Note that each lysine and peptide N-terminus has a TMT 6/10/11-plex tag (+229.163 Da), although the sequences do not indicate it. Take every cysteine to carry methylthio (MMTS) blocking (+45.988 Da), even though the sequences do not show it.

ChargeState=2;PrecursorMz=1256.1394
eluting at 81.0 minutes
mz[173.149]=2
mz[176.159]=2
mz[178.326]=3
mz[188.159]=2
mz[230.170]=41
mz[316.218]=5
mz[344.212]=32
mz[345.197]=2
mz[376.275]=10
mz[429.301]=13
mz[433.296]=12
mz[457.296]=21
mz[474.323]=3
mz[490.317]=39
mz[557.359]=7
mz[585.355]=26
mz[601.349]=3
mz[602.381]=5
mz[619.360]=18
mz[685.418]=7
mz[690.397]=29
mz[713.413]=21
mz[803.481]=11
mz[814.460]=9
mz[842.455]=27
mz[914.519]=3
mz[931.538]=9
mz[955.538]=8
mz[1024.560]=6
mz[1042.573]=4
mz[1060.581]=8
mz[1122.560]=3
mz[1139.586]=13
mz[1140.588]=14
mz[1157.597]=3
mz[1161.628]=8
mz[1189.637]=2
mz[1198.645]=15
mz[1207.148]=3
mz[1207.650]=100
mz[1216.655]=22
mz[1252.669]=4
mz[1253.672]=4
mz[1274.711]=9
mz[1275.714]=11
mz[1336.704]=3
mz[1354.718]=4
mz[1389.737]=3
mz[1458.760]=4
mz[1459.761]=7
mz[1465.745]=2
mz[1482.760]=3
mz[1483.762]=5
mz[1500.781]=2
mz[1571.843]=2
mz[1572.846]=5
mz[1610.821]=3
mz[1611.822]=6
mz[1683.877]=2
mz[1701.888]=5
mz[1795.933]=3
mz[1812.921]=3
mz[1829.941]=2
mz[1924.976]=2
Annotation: 230.17 = whole tag, 316.22 = a1, 344.21 = b1, 376.28 = y1, 429.30 = a2, 433.30 = y2, 457.30 = b2, 490.32 = y3, 557.36 = a3, 585.36 = b3, 601.35 = y4-H2O, 619.36 = y4, 685.42 = a4, 690.40 = y5, 713.41 = b4, 803.48 = y6, 814.46 = a5, 842.46 = b5, 914.52 = y7-NH3, 931.54 = y7, 955.54 = b6, 1024.56 = b7-H3PO4, 1042.57 = y8-H2O, 1060.58 = y8, 1139.59 = b8-H3PO4, 1140.59 = b8-H3PO4 isotope, 1161.63 = y9, 1207.15 = parent-H3PO4 2+, 1252.67 = b9-H3PO4, 1253.67 = b9-H3PO4 isotope, 1274.71 = y10, 1275.71 = y10 isotope, 1389.74 = y11, 1458.76 = y12-H3PO4, 1482.76 = b11-H3PO4, 1483.76 = b11-H3PO4 isotope, 1571.84 = y13-H3PO4, 1610.82 = b12-H3PO4, 1611.82 = b12-H3PO4 isotope
Rank 1: NLQQEIS[+79.9663]DLTEQIAEGGK
Estimated probability: 99%
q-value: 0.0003
Residues the ladder does not order: none

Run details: Sample organism: Mus musculus. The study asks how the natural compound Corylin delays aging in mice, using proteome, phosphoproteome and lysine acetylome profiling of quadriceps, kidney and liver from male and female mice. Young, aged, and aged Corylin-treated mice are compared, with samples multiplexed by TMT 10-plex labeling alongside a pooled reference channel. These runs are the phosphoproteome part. Enzyme used for proteolysis: trypsin. The instrument was Orbitrap Fusion Lumos.